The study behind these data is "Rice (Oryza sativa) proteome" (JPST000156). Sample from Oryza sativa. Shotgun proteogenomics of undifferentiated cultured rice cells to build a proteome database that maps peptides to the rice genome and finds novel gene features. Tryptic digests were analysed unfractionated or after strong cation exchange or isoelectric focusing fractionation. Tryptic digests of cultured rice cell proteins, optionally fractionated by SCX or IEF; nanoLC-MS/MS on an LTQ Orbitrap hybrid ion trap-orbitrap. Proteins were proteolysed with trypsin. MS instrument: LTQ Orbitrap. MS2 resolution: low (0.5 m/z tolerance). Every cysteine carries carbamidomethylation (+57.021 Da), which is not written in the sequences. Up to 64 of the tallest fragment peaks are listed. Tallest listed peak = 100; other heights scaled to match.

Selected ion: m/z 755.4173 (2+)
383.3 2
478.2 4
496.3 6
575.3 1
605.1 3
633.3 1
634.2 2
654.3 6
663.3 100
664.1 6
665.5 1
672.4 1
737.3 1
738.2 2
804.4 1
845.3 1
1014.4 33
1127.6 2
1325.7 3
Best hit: AIPTLPINLEDASR (confidence 90%)
Modified residues: none
Calculated monoisotopic mass: 1508.8199 Da
Matched intensity: 89%
Bonds covered: 4 of 13
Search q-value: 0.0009
From protein: aspartate--tRNA ligase (Os02g0686400, Q0DYK4)
Taxon: Oryza sativa
Observed mass: 1508.820 Da
Order not shown by the fragments: A1-I2, P3-T4, P6-I7, N8-R14
Assigned peaks:
- b4, 383.3
- b5-H2O, 478.2
- b5, 496.3
- y12-H2O²⁺, 654.3
- y12²⁺, 663.3
- y6-H2O, 672.4
- y7, 804.4
- y9, 1014.4
- y10, 1127.6
- y12, 1325.7